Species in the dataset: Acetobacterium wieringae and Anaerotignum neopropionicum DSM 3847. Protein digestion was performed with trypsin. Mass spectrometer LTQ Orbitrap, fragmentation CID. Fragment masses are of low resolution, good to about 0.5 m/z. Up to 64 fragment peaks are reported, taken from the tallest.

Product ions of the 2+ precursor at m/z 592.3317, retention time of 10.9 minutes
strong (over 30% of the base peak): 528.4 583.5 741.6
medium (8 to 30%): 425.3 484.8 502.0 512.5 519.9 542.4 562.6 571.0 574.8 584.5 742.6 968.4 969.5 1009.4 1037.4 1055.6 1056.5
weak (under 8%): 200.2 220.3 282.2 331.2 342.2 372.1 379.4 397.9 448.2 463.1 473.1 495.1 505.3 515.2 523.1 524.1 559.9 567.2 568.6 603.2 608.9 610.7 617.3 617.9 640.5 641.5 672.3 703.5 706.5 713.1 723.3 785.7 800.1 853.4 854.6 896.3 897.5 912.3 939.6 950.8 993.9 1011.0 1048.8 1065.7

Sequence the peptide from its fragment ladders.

Since the precursor at m/z 592.3317 has charge 2+, its neutral mass is 1182.649 Da.

Here is the y series, read from the C-terminus and starting from water plus a proton (19.018):
y ion 425.3: +406.3 = an unresolved gap
y ion 512.5: +87.2 = S
y ion 640.5: +128.0 = K/Q
y ion 741.6: +101.1 = T
y ion 854.6: +113.0 = L/I
y ion 968.4: +113.8 = maybe N, or G + G
y ion 1055.6: +87.2 = S
Gap between the last y ion and the whole peptide (MH+): 128.1 = K/Q

b series, read from the N-terminus, starting from a proton (1.007):
b ion 672.3: +671.3 = an unresolved gap
b ion 1009.4: +337.1 = an unresolved gap
Going from the last b ion to the whole peptide (MH+ minus water): 156.2 = R

Given the precursor mass, the b ion at 1009.4 and the y ion at 425.3 break bonds that are 250.0 apart: a gap (could be H + L/I, or S + Y, in either order)

Sequence with mass gaps: (K/Q)S[113.8]LT(K/Q)S[250.0]R. Mass does not tell L from I, so L stands for either.

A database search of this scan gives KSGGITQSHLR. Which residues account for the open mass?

GG accounts for the 113.8 gap (calc. 114.043).
HL accounts for the 250.0 gap (calc. 250.143).
Whole peptide: calculated 1182.647 Da, measured 1182.649.

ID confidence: 90%
Other contenders: KSGGLTQSHLR [10%]
Annotation (first sequence): 583.5 prec-H2O^2+, 741.6 y6, 528.4 y10^2+, 1055.6 y10, 742.6 y6 isotope, 968.4 y9, 512.5 y4, 1009.4 b10, 1056.5 y10 isotope, 969.5 y9 isotope, 484.8 y9^2+, 425.3 y3, 854.6 y7, 723.3 y6-H2O, 672.3 b7, 640.5 y5